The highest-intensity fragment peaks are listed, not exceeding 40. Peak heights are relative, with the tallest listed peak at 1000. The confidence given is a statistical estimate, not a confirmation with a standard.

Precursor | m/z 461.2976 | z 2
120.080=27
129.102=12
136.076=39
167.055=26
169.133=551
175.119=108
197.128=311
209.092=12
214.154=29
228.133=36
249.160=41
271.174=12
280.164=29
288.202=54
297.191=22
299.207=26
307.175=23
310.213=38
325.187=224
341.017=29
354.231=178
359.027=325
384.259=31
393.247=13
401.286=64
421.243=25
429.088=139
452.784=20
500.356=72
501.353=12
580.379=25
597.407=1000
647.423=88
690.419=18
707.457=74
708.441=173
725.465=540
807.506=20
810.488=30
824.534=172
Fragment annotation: 169.13 = a2; 175.12 = y1; 197.13 = b2; 228.13 = VQ internal; 271.17 = y2-NH3; 288.20 = y2; 297.19 = a3; 299.21 = y5++; 307.18 = b3-H2O; 310.21 = PVL internal; 325.19 = b3; 384.26 = y3-NH3; 401.29 = y3; 452.78 = parent-NH3++; 500.36 = y4; 580.38 = y5-NH3; 597.41 = y5; 708.44 = y6-NH3; 725.47 = y6; 807.51 = y7-NH3; 824.53 = y7
Best candidate: PVQPVLIR
Confidence in the match: favoured
Not ruled out: PVQPVLLR [outside chance]

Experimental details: Sample origin: Homo sapiens. Precursors were fragmented using HCD.